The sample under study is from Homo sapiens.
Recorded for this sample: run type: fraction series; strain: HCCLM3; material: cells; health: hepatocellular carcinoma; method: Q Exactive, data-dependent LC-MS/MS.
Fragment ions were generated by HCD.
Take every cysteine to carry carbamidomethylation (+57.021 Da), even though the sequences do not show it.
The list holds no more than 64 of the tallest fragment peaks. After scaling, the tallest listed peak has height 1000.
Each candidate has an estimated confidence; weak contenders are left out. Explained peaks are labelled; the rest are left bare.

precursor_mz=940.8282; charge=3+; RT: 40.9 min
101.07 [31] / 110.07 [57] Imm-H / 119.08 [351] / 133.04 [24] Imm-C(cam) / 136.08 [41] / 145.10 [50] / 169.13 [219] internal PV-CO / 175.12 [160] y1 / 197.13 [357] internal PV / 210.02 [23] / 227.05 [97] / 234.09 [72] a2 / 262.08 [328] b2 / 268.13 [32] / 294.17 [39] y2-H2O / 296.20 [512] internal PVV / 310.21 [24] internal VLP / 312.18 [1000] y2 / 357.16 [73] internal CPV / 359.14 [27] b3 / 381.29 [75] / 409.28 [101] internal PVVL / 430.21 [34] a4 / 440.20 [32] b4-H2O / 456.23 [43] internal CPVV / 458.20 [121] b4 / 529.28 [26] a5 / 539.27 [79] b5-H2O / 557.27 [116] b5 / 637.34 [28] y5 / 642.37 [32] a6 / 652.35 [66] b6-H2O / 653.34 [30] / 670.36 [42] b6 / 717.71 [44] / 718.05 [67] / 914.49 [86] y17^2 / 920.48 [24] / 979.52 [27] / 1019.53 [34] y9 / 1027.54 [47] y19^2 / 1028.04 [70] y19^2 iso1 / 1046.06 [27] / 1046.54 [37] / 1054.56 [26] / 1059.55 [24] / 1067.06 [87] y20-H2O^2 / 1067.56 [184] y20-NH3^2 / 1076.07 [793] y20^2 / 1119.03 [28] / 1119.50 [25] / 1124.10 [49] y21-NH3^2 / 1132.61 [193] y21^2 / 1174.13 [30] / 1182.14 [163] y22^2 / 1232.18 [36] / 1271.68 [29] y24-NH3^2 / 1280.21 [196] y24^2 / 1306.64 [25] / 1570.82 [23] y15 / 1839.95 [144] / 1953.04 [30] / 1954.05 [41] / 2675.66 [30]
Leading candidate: TCPVVLPPETRPLNGLGPPSTPLDHR
Probability: 90%
Mass error: -4.4 ppm
Cleavages seen: 12 of 25
From protein: Semaphorin-4B (SEMA4B, Q9NPR2)
Species: Homo sapiens
Neutral mass: 2819.463 Da
Order not fixed by the main ion series: T1-C2, P8-E9, T10-R11, P12-G17, P18-T21, P22-D24